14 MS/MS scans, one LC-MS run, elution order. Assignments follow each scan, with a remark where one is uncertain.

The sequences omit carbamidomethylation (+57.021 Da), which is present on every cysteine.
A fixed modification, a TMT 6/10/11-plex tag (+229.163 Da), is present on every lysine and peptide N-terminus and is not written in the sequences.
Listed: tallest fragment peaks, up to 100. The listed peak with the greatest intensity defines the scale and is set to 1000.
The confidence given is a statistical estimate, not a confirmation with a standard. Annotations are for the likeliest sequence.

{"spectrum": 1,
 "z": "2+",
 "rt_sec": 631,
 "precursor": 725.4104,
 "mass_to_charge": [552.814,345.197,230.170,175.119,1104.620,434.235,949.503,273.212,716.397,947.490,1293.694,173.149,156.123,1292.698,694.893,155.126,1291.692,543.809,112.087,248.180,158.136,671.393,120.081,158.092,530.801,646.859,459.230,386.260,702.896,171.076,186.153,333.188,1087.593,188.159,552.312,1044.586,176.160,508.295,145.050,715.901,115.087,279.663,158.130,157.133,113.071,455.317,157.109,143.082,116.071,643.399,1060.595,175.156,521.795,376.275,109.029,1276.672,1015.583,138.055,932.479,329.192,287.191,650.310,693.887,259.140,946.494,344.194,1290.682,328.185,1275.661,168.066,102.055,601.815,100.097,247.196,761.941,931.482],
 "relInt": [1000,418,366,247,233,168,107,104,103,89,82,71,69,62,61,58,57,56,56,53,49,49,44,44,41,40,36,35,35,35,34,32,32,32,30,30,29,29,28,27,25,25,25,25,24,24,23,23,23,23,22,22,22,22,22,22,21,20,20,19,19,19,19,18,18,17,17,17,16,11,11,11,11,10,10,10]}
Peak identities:
  175.12 y1 +R
  333.19 y3 +GT
  434.24 y4 +T
  650.31 y6 +SE
  1104.62 y8 +PK
  552.81 y8^2+
  345.20 b1 +D
  1015.58 b5
  508.30 b5^2+
  157.11 y1-H2O
  158.09 y1-NH3
  259.14 y2-NH3
  1087.59 y8-NH3
  543.81 y8-H2O^2+
  715.90 precursor-H2O^2+
  716.40 precursor-NH3^2+
  455.32 int. PK
  671.39 int. PKSE
  102.06 E immonium
  112.09 R-NH3 immonium
  230.17 tag ion
Candidate peptides:
1) DPKSETGTR selected as M+1 95%
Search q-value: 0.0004
Taxon: Homo sapiens
Residues whose order the peaks leave open: P2-K3, S4-E5, G7-T8

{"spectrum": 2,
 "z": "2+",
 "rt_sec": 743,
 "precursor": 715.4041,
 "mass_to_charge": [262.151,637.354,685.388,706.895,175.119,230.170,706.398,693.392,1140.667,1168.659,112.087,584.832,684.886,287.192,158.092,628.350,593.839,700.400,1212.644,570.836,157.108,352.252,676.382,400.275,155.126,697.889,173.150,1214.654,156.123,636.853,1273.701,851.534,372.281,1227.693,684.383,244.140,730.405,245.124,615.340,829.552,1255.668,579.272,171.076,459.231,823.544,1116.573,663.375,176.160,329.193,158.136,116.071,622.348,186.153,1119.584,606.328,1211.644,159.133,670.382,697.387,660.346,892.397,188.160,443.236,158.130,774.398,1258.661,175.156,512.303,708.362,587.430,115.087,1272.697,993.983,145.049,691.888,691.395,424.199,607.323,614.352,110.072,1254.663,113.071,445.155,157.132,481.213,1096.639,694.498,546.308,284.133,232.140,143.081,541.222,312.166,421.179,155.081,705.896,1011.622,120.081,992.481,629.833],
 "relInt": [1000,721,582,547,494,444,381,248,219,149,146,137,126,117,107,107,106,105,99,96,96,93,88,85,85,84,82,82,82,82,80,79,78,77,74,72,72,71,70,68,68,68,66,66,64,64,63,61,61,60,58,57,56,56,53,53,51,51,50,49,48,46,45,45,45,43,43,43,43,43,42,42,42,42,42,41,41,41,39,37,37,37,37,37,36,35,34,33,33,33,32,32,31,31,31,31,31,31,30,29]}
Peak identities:
  175.12 y1 +R
  262.15 y2 +S
  579.27 y5 +STE
  587.43 b1 +K
  851.53 b3 +LE[Cation:Na]
  1168.66 b6 +STE
  584.83 b6^2+
  628.35 b7^2+ +S
  157.11 y1-H2O
  158.09 y1-NH3
  244.14 y2-H2O
  245.12 y2-NH3
  823.54 a3
  1140.67 a6
  706.40 precursor-H2O^2+
  706.90 precursor-NH3^2+
  112.09 R-NH3 immonium
  230.17 tag ion
Candidate peptides:
1) KLESTESR and a sodium ion in place of a proton (+21.982 Da), position not fixed by the fragments 90%
Taxon: Homo sapiens

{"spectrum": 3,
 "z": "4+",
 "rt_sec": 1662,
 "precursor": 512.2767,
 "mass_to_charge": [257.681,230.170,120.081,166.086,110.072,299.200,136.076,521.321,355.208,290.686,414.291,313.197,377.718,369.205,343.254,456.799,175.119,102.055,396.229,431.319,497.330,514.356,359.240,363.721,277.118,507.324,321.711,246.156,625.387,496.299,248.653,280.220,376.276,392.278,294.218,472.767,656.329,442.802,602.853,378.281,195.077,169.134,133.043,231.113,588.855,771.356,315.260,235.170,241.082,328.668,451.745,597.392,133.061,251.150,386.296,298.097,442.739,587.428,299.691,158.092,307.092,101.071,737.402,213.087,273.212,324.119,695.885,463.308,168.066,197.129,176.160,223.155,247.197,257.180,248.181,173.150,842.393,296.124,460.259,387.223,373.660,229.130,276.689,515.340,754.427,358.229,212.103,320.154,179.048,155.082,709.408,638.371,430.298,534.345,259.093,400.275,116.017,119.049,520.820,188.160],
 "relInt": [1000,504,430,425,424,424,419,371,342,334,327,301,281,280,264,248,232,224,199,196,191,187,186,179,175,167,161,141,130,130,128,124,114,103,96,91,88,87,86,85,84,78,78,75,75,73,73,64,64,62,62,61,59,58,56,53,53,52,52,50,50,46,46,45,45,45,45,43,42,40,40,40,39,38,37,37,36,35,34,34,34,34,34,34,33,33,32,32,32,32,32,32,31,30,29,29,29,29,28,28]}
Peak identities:
  175.12 y1 +R
  246.16 y2 +A
  359.24 y3 +L
  496.30 y4 +H
  248.65 y4^2+
  656.33 y5 +C
  328.67 y5^2+
  771.36 y6 +N[Deamidated]
  842.39 y7 +A
  587.43 b1 +K
  294.22 b1^2+
  392.28 b3^2+ +PV
  456.80 b4^2+ +E
  521.32 b5^2+ +E
  602.85 b6^2+ +Y
  638.37 b7^2+ +A
  695.89 b8^2+ +N[Deamidated]
  158.09 y1-NH3
  229.13 y2-NH3
  320.15 y5-NH3^2+
  102.06 E immonium
  110.07 H immonium
  133.04 C(cam) immonium
  136.08 Y immonium
  230.17 tag ion
Candidate peptides:
1) KPVEEYAN[Deamidated]CHLAR 99%
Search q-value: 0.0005
Taxon: Homo sapiens
Residues whose order the peaks leave open: P2-V3

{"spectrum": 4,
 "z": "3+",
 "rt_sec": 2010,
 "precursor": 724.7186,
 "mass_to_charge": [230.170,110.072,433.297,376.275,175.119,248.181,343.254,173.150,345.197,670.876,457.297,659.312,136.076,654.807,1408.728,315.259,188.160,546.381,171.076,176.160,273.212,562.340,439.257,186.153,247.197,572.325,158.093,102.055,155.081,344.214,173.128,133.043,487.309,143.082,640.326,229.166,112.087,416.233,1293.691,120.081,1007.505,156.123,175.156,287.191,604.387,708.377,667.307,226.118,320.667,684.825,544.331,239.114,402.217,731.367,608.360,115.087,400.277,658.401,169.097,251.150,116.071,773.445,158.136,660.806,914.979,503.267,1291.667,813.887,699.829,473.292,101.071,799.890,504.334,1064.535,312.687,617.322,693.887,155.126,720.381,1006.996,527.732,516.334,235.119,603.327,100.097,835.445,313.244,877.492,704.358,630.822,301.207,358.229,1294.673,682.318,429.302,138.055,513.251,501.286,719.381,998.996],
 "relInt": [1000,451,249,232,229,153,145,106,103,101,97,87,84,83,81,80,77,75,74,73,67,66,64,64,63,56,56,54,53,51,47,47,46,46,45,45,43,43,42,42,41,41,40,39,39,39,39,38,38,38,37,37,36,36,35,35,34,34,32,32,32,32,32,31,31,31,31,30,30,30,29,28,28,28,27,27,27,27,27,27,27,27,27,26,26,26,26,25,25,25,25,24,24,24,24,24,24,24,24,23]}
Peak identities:
  376.28 y1 +K
  433.30 y2 +G
  546.38 y3 +I
  603.33 y9^2+
  835.45 y13^2+
  345.20 b1 +D
  402.22 b2 +G
  503.27 b3 +T
  640.33 b4 +H
  320.67 b4^2+
  659.31 b10^2+
  813.89 b13^2+ +ATH
  708.38 y11-H2O^2+
  102.06 E immonium
  110.07 H immonium
  230.17 tag ion
Candidate peptides:
1) DGTHVVENVDATHIGK plus a sodium ion in place of a proton (+21.982 Da), site not determined 90%
Taxon: Homo sapiens

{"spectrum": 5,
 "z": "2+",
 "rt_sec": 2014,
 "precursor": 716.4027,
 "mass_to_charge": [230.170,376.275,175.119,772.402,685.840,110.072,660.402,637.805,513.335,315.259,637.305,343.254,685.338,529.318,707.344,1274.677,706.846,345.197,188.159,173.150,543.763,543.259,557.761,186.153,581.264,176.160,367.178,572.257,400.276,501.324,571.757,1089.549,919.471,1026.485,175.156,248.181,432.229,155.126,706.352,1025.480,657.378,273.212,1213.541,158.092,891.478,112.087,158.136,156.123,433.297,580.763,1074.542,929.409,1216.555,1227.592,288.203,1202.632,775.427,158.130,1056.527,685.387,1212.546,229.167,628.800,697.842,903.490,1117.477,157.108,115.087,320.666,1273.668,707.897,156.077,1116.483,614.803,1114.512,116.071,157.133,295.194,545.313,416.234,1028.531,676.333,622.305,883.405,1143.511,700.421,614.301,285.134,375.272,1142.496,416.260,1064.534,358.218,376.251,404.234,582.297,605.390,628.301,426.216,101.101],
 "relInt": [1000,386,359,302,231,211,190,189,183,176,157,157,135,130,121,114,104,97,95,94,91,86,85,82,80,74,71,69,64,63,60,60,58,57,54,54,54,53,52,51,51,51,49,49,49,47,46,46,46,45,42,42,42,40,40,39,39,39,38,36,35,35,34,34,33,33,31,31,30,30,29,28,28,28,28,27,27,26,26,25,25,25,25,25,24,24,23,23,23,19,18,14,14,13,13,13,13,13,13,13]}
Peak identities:
  376.28 y1 +K
  513.34 y2 +H
  660.40 y3 +F
  775.43 y4 +N[Deamidated]
  903.49 y5 +Q
  1089.55 y7 +GE
  343.25 b1 +L
  400.28 b2 +G
  529.32 b3 +E
  657.38 b4 +Q
  772.40 b5 +N[Deamidated]
  919.47 b6 +F
  1056.53 b7 +H
  315.26 a1
  501.32 a3
  891.48 a6
  1028.53 a7
  110.07 H immonium
  230.17 tag ion
Candidate peptides:
1) LGEQN[Deamidated]FHK 99%
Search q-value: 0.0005
Taxon: Homo sapiens
Residues whose order the peaks leave open: none

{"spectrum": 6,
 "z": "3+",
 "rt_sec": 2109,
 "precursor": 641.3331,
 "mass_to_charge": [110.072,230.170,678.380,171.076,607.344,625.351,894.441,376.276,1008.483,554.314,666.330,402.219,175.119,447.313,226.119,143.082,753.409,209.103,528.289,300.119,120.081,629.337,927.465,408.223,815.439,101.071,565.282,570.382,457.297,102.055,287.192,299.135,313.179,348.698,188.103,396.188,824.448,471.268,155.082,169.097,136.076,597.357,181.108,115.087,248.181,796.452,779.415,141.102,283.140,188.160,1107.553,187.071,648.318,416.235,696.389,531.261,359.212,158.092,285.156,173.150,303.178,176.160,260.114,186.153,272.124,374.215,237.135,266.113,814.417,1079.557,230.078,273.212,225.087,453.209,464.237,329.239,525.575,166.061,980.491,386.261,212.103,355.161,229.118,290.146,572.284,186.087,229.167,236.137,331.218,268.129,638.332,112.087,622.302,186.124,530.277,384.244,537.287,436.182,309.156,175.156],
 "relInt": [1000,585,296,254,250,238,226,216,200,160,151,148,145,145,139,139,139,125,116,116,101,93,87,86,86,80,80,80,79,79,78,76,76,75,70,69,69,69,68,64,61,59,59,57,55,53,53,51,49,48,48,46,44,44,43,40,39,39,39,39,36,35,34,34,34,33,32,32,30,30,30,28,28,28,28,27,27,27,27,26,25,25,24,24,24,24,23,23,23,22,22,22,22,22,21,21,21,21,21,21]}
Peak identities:
  376.28 y1 +K
  447.31 y2 +A
  607.34 y3 +C
  678.38 y4 +A
  815.44 y5 +H
  408.22 y5^2+
  287.19 b1 +G
  402.22 b2 +D
  565.28 b3 +Y
  666.33 b4 +T
  779.42 b5 +L
  894.44 b6 +N[Deamidated]
  1008.48 b7 +N
  1107.55 b8 +V
  648.32 b4-H2O
  537.29 a3
  638.33 a4
  980.49 a7
  1079.56 a8
  110.07 H immonium
  136.08 Y immonium
  230.17 tag ion
Candidate peptides:
1) GDYTLN[Deamidated]NVHACAK 95%
2) GDYTLNN[Deamidated]VHACAK 5%
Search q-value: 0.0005
Taxon: Homo sapiens
Residues whose order the peaks leave open: none

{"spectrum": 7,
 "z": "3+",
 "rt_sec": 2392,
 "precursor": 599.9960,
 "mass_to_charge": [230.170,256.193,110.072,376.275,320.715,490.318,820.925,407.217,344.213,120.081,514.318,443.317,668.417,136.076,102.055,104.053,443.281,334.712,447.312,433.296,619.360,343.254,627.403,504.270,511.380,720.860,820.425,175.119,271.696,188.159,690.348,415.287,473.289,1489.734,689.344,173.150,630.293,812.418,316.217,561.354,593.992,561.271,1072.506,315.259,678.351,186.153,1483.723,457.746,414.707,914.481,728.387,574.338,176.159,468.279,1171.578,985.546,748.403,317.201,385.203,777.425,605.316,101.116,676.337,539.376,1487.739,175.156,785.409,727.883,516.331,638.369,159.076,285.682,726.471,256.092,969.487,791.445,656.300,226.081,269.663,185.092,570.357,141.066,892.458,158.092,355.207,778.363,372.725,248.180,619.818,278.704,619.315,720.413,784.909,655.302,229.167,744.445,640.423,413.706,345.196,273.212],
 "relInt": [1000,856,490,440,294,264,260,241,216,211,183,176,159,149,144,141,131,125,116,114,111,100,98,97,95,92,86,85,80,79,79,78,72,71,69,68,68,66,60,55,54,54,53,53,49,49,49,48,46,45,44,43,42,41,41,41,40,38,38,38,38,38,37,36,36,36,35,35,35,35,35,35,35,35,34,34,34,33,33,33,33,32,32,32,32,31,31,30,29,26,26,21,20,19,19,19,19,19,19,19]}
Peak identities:
  376.28 y1 +K
  447.31 y2 +A
  561.35 y3 +N
  791.45 y5 +TE
  1072.51 y8 +SGD[Cation:Na]
  1171.58 y9 +V
  678.35 y11^2+ +AL
  727.88 y12^2+ +V
  344.21 b1 +N
  443.28 b2 +V
  514.32 b3 +A
  627.40 b4 +L
  726.47 b5 +V
  316.22 a1
  415.29 a2
  593.99 precursor-H2O^3+
  102.06 E immonium
  230.17 tag ion
  728.39 y12^2+ M+1
Candidate peptides:
1) NVALVSGDTENAK plus a sodium ion in place of a proton (+21.982 Da), site not determined 90%
Taxon: Homo sapiens

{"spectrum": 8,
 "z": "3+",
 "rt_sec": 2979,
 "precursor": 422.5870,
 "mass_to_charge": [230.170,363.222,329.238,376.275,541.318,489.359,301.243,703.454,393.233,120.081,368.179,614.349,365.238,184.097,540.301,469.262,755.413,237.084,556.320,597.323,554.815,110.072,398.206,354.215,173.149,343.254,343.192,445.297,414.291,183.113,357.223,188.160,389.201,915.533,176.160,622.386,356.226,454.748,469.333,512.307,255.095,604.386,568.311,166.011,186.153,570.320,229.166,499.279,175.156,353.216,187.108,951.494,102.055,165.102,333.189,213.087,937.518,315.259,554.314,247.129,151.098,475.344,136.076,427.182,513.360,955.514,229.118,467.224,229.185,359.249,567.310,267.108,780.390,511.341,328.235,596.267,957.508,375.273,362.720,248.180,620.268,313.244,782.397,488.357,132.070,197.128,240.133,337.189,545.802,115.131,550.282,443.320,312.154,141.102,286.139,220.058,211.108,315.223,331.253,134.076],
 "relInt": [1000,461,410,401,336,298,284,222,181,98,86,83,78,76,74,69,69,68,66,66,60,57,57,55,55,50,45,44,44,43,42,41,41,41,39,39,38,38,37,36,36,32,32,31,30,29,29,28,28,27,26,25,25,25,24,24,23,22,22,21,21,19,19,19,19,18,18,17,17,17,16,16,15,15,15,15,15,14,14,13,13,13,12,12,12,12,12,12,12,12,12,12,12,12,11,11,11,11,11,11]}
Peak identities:
  376.28 y1 +K
  489.36 y2 +I
  363.22 y4^2+ +VD[Cation:Na]
  937.52 y6 +PD
  469.26 y6^2+
  329.24 b1 +V
  541.32 b3 +PD
  359.25 y1-NH3
  354.22 y4-H2O^2+
  301.24 a1
  312.15 int. PDV
  230.17 tag ion
Candidate peptides:
1) VPDVDIK and a sodium ion in place of a proton (+21.982 Da), position not fixed by the fragments 85%

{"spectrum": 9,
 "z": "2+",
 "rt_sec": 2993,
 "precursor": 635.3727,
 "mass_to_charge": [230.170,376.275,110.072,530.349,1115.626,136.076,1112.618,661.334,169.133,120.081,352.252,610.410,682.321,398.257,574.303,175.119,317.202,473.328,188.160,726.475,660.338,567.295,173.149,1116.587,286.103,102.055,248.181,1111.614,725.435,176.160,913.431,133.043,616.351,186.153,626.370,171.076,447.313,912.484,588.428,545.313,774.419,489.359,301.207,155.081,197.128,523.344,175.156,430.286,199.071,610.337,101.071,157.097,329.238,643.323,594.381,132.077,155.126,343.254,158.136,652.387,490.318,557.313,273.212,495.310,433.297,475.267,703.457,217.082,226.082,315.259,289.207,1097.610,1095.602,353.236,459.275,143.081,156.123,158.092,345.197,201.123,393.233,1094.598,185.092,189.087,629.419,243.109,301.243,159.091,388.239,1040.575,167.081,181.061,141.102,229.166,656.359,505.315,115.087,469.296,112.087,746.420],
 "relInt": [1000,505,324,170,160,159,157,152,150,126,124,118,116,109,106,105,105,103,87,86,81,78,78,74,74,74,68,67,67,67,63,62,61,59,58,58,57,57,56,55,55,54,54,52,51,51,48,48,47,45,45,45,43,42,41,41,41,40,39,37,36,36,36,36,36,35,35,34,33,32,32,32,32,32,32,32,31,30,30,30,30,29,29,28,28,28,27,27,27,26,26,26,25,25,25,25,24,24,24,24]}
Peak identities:
  376.28 y1 +K
  489.36 y2 +I
  588.43 y3 +V
  703.46 y4 +D
  317.20 b1 +S
  430.29 b2 +L
  567.30 b3 +D[Cation:Na]
  682.32 b4 +D
  289.21 a1
  626.37 precursor-H2O^2+
  230.17 tag ion
Candidate peptides:
1) SLDDVIK with a sodium ion in place of a proton (+21.982 Da) (unlocalised) 40%

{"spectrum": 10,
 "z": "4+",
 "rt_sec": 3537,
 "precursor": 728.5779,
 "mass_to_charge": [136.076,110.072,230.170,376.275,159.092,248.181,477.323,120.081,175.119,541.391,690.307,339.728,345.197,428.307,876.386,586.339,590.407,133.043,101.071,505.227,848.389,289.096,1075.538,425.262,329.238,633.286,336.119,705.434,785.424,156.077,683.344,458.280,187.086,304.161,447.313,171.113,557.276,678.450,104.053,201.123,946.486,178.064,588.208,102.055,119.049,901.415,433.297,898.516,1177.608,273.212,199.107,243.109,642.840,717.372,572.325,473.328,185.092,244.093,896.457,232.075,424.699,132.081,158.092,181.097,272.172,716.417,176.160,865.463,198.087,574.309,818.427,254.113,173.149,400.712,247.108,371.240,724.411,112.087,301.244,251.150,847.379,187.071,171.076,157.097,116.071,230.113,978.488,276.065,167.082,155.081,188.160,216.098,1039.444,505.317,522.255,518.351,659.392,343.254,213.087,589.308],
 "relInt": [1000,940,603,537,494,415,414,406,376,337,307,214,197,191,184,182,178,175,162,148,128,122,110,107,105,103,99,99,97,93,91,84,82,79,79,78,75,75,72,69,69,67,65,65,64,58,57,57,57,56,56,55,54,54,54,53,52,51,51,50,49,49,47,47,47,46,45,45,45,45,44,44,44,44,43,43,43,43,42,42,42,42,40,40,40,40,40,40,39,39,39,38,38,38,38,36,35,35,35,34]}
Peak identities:
  376.28 y1 +K
  477.32 y2 +T
  590.41 y3 +L
  705.43 y4 +D
  865.46 y5 +C
  1177.61 y8 +PTN
  589.31 y8^2+
  505.23 b2 +CD
  633.29 b3 +Q
  690.31 b4 +G
  876.39 b5 +W
  1039.44 b6 +Y
  848.39 a5
  244.09 int. GDA
  336.12 int. YGD
  588.21 int. PTNCD
  101.07 Q immonium
  133.04 C(cam) immonium
  136.08 Y immonium
  159.09 W immonium
  230.17 tag ion
Candidate peptides:
1) CDQGWYGDACQYPTNCDLTK selected as M+1 98%
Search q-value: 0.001
Taxon: Homo sapiens
Residues whose order the peaks leave open: C1-D2, G7-Y12, P13-N15

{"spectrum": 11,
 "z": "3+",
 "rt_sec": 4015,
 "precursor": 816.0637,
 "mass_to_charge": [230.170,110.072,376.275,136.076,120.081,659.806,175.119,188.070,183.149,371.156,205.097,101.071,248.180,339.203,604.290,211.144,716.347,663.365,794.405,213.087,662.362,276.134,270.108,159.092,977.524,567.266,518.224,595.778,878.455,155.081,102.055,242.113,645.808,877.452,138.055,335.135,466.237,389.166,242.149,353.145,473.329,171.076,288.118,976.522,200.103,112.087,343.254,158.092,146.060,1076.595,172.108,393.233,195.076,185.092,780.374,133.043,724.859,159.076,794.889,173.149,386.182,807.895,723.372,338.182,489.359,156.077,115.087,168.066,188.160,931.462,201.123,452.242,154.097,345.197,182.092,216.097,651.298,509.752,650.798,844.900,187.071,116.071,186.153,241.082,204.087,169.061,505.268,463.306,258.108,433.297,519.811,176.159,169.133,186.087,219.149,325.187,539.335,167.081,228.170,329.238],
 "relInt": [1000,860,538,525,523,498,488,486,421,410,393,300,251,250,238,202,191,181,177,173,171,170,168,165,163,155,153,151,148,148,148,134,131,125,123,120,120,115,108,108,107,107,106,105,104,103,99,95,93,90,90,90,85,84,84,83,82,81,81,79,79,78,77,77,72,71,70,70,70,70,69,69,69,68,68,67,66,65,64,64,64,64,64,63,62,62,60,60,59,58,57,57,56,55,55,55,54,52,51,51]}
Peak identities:
  205.10 y1 +W
  276.13 y2 +A
  393.23 b1 +Y
  723.37 b4 +LCG
  794.41 b5 +A
  931.46 b6 +H
  466.24 b6^2+
  509.75 b7^2+ +S
  567.27 b8^2+ +D
  595.78 b9^2+ +G
  659.81 b10^2+ +Q
  716.35 b11^2+ +L
  780.37 b12^2+ +Q
  844.90 b13^2+ +E
  386.18 y3-H2O
  650.80 b10-H2O^2+
  651.30 b10-NH3^2+
  242.11 int. GSP
  339.20 int. PIQ
  371.16 int. EGSP
  101.07 Q immonium
  102.06 E immonium
  110.07 H immonium
  133.04 C(cam) immonium
  136.08 Y immonium
  159.09 W immonium
  230.17 tag ion
Candidate peptides:
1) YLCGAHSDGQLQEGSPIQAW 99%
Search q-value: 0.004
Taxon: Homo sapiens
Specificity: one end was not made by the enzyme
Residues whose order the peaks leave open: L2-G4, G14-Q18

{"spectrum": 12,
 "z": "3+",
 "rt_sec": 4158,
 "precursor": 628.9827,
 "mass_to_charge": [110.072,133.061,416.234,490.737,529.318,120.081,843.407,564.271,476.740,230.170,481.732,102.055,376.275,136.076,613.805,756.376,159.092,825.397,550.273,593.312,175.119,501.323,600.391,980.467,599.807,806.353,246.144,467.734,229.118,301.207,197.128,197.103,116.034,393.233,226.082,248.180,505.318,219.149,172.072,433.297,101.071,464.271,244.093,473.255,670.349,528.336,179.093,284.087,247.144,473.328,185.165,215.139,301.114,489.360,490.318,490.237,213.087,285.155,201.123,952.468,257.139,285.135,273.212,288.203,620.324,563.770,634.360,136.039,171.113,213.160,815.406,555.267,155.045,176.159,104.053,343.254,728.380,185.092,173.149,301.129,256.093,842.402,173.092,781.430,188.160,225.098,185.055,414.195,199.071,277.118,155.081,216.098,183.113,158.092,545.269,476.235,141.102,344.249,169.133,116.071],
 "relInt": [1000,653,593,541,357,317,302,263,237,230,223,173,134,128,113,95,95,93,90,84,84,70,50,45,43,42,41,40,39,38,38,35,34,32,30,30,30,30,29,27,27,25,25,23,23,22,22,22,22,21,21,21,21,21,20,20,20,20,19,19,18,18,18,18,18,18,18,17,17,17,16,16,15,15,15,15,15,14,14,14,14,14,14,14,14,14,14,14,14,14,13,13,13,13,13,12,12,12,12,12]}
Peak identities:
  133.06 y1 +N
  246.14 y2 +L
  393.23 b1 +Y
  464.27 b2 +A
  593.31 b3 +E
  756.38 b4 +Y
  843.41 b5 +S
  980.47 b6 +H
  490.74 b6^2+
  564.27 b7^2+ +F
  613.81 b8^2+ +V
  670.35 b9^2+ +L
  116.03 y1-NH3
  229.12 y2-NH3
  825.40 b5-H2O
  481.73 b6-H2O^2+
  555.27 b7-H2O^2+
  728.38 a4
  952.47 a6
  171.11 int. LG
  172.07 int. GN
  185.17 int. VL-CO
  197.10 int. SH-CO
  213.16 int. VL
  216.10 int. NE-CO
  219.15 int. FV-CO
  225.10 int. SH
  226.08 int. NE-H2O
  244.09 int. NE
  247.14 int. FV
  257.14 int. HF-CO
  285.14 int. HF
  285.16 int. LGN
  301.11 int. GNE
  414.20 int. LGNE
  102.06 E immonium
  110.07 H immonium
  120.08 F immonium
  136.08 Y immonium
  230.17 tag ion
Candidate peptides:
1) YAEYSHFVLGNELN 99%
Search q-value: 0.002
Taxon: Homo sapiens
Specificity: one end was not made by the enzyme
Residues whose order the peaks leave open: G10-E12

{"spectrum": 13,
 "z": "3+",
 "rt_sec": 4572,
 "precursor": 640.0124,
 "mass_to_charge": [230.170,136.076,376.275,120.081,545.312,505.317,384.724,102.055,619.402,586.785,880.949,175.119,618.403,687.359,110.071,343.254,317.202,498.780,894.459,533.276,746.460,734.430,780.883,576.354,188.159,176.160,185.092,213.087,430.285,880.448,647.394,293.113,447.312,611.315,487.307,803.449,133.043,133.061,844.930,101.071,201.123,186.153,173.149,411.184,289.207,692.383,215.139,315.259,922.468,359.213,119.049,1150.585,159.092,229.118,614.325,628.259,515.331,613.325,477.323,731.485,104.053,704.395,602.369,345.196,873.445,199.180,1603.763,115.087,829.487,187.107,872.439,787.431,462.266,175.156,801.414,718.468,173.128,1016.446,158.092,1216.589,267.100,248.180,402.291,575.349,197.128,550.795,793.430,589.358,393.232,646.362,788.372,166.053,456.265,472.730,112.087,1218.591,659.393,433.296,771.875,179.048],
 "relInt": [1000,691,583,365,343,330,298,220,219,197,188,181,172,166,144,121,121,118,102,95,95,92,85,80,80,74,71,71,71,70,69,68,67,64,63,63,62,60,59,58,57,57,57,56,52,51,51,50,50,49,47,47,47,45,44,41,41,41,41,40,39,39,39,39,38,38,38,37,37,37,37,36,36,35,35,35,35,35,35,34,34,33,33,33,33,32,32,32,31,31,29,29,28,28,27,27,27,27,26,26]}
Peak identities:
  376.28 y1 +K
  505.32 y2 +E
  576.35 y3 +A
  647.39 y4 +A
  746.46 y5 +V
  498.78 y7^2+ +LD[Cation:Na]
  687.36 y10^2+ +FTE
  801.41 y12^2+ +LD
  317.20 b1 +S
  430.29 b2 +L
  545.31 b3 +D
  692.38 b4 +F
  793.43 b5 +T
  922.47 b6 +E
  487.31 y2-H2O
  289.21 a1
  402.29 a2
  102.06 E immonium
  120.08 F immonium
  230.17 tag ion
Candidate peptides:
1) SLDFTELDVAAEK plus a sodium ion in place of a proton (+21.982 Da), site not determined 90%
Taxon: Homo sapiens

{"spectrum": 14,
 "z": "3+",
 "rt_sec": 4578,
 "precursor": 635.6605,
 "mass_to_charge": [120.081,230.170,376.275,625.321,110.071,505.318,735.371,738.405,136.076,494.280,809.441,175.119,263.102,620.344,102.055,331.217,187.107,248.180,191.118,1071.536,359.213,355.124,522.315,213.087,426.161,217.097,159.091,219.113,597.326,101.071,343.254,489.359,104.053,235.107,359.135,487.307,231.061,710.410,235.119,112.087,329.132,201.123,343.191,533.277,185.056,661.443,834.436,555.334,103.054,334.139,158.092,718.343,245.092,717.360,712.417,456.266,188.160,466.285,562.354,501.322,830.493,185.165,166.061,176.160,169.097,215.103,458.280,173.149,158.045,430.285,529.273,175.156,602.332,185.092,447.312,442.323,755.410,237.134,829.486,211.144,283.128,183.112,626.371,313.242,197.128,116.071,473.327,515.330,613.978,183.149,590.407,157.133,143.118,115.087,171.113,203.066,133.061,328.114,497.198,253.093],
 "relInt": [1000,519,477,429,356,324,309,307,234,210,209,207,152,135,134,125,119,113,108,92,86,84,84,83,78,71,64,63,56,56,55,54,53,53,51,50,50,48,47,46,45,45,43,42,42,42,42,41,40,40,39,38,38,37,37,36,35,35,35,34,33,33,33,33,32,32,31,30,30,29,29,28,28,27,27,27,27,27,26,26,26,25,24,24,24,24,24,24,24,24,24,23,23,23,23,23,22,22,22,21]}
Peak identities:
  376.28 y1 +K
  505.32 y2 +E
  620.34 y3 +D
  735.37 y4 +N[Deamidated]
  834.44 y5 +V
  331.22 b1 +T
  494.28 b2 +Y
  625.32 b3 +M
  738.41 b4 +L
  809.44 b5 +A
  1071.54 b7 +FD
  487.31 y2-H2O
  602.33 y3-H2O
  717.36 y4-H2O
  718.34 y4-NH3
  466.29 a2
  597.33 a3
  710.41 a4
  187.11 int. DV-CO
  191.12 int. AF-CO
  203.07 int. N[Deamidated]D-CO
  215.10 int. DV
  219.11 int. AF
  231.06 int. N[Deamidated]D
  235.11 int. FD-CO
  263.10 int. FD
  334.14 int. AFD
  102.06 E immonium
  104.05 M immonium
  120.08 F immonium
  136.08 Y immonium
  230.17 tag ion
Candidate peptides:
1) TYMLAFDVN[Deamidated]DEK 99%
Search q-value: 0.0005
Taxon: Homo sapiens
Residues whose order the peaks leave open: F6-D7

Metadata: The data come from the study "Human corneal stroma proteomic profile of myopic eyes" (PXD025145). The sample is from Homo sapiens. Recorded for this sample: run type: fraction series; material: corneal stroma tissue (surgical lenticule); clinical group: myopia; tmt channels: low myopia (3 pools) and high myopia (3 pools); fraction: fraction 5. Proteolysis was carried out with trypsin. Mass spectrometer Q Exactive, fragmentation HCD.